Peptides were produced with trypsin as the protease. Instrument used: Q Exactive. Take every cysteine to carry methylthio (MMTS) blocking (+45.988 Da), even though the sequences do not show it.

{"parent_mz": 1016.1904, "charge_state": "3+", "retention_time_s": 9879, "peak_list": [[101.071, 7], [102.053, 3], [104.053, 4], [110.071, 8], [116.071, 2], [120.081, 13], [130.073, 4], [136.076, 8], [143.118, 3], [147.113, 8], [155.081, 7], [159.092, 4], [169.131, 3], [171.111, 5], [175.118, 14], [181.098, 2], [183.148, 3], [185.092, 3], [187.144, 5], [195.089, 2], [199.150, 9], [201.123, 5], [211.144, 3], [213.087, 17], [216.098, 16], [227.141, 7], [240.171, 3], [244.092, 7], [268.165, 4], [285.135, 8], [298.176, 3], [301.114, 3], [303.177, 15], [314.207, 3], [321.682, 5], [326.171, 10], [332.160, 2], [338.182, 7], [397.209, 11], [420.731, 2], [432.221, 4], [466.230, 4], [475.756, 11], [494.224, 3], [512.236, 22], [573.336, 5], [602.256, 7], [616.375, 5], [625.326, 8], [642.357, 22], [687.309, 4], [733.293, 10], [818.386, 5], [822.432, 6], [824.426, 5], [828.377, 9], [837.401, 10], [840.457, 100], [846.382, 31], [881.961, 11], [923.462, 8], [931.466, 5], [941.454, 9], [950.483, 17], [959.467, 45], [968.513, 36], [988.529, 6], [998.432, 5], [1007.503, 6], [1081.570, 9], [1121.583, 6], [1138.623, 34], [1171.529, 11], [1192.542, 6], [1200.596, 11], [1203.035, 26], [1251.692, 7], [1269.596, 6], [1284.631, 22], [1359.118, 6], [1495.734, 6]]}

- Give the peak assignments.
  immonium Q = 101.071, immonium M = 104.053, immonium H = 110.071, immonium F = 120.081, internal GL-CO = 143.118, internal PG = 155.081, internal GL = 171.111, y1 = 175.118, internal LP-CO = 183.148, internal PD-CO = 185.092, internal LP = 211.144, internal PD = 213.087, internal LPG = 268.165, b2 = 285.135, y2 = 303.177, y5++ = 321.682, internal LPD = 326.171, internal PGLE = 397.209, y7++ = 420.731, y3 = 432.221, y8-H2O++ = 475.756, internal PGLED = 512.236, b5 = 602.256, y5-NH3 = 625.326, y5 = 642.357, b6 = 733.293, a7 = 818.386, b7-H2O = 828.377, y7 = 840.457, b7 = 846.382, y16++ = 881.961, a8 = 931.466, b8-H2O = 941.454, b8 = 959.467, y8 = 968.513, y10-NH3 = 1121.583, y10 = 1138.623, y11 = 1251.692, b11 = 1284.631

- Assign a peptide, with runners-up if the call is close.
  FHTTDMILPDLPGLEDLGIQPTPLEQR
Confidence in the match: 99%

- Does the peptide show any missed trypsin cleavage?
  It has none.

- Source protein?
  NADH dehydrogenase [ubiquinone] 1 alpha subcomplex subunit 9, mitochondrial (RCJMB04_31o2, Q5ZI00), residues 323 to 349.